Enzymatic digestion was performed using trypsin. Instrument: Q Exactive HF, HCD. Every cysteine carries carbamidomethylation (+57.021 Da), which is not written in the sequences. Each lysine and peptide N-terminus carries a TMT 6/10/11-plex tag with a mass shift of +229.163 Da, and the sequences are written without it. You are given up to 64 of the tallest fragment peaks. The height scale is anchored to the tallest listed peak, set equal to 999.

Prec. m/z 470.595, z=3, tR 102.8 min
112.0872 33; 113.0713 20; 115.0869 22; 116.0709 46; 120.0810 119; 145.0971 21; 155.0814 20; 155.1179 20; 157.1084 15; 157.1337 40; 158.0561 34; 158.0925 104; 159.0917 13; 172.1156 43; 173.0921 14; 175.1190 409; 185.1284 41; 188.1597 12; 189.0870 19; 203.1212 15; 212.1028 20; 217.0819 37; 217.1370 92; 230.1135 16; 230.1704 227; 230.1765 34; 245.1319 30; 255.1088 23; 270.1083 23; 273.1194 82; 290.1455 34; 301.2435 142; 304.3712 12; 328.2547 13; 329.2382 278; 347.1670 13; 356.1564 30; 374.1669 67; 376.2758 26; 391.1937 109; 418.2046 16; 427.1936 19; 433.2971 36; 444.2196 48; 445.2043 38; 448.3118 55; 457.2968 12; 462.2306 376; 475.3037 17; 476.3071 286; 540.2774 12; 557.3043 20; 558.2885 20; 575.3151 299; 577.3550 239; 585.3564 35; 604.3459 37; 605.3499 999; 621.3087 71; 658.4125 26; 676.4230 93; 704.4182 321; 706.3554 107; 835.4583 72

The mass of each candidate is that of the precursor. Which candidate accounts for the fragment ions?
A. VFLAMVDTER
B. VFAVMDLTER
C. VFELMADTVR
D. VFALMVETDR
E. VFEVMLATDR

The answer is E, VFEVMLATDR.

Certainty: 0.99
Explained peaks: 605.3499 (b3); 175.1190 (y1); 462.2306 (y4); 704.4182 (b4); 575.3151 (y5); 476.3071 (b2); 329.2382 (b1); 577.3550 (a3); 230.1704 (intact tag); 301.2435 (a1); 120.0810 (imm(F)); 391.1937 (y3); 706.3554 (y6); 158.0925 (y1-17); 676.4230 (a4); 217.1370 (internal ML-28); 273.1194 (y2-17); 835.4583 (b5); 374.1669 (y3-17); 448.3118 (a2); 444.2196 (y4-18); 185.1284 (internal LA); 157.1337 (internal LA-28); 445.2043 (y4-17); 217.0819 (internal TD); 290.1455 (y2); 112.0872 (imm(R-17)); 245.1319 (internal ML); 145.0971 (internal AT-28); 557.3043 (y5-18); 558.2885 (y5-17); 155.0814 (internal AT-18); 189.0870 (internal TD-28); 157.1084 (y1-18); 173.0921 (internal AT)